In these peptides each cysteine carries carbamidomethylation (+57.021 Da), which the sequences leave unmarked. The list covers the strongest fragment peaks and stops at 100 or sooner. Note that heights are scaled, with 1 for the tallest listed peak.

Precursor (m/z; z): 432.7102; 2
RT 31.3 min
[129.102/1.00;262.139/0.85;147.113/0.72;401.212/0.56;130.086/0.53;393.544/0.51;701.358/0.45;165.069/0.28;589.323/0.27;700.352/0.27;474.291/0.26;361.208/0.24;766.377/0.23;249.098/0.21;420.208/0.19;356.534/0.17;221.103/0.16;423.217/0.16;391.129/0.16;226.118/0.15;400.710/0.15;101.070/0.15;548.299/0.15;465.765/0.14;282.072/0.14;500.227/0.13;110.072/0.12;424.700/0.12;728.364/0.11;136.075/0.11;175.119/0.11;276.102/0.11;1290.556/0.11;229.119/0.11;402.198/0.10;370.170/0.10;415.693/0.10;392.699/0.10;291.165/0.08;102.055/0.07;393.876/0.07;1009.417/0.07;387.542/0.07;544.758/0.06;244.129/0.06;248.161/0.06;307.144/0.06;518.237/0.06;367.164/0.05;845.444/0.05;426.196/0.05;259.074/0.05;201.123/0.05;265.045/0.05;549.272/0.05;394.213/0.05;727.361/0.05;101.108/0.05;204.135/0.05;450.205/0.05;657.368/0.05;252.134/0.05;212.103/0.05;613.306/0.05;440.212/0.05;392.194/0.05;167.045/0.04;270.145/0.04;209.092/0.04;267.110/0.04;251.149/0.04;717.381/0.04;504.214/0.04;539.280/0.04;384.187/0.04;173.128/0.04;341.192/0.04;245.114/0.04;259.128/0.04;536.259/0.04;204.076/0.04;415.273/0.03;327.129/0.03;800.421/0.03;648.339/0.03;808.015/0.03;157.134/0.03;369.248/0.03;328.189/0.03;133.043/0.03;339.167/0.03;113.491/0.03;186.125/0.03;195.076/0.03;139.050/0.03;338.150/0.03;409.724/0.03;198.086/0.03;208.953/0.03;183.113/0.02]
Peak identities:
m/z 101.07: Q immonium
m/z 101.11: K immonium
m/z 129.10: y1-18
m/z 130.09: y1-17
m/z 147.11: y1
m/z 212.10: b2-64
m/z 244.13: y2-18
m/z 245.11: y2-17
m/z 259.07: b2-17
m/z 262.14: y2
m/z 276.10: b2
m/z 327.13: b3-64
m/z 328.19: DLV internal
m/z 361.21: y3
m/z 391.13: b3
m/z 400.71: parent-64^2
m/z 440.21: b4-64
m/z 474.29: y4
m/z 504.21: b4
m/z 539.28: b5-64
m/z 589.32: y5
m/z 700.35: y6-17
m/z 717.38: y6
Top candidate: M[+15.9949]QDLVDK
Match probability: 0.99
Mods: oxidation on M1
Theoretical neutral mass: 863.4059 Da
Precursor mass error: -0.0 ppm
Intensity explained: 42%
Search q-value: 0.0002
Residues whose order the peaks leave open: none

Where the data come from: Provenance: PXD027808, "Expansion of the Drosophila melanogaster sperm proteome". This sample is of Drosophila melanogaster origin. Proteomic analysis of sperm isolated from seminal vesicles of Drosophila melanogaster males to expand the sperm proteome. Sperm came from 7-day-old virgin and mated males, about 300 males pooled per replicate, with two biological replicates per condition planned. Conditions of this sample: strain: w1118; material: sperm from seminal vesicles; time: 7 days old; medium: cornmeal medium. Digestion of the proteins employed trypsin. Instrument used: Q Exactive.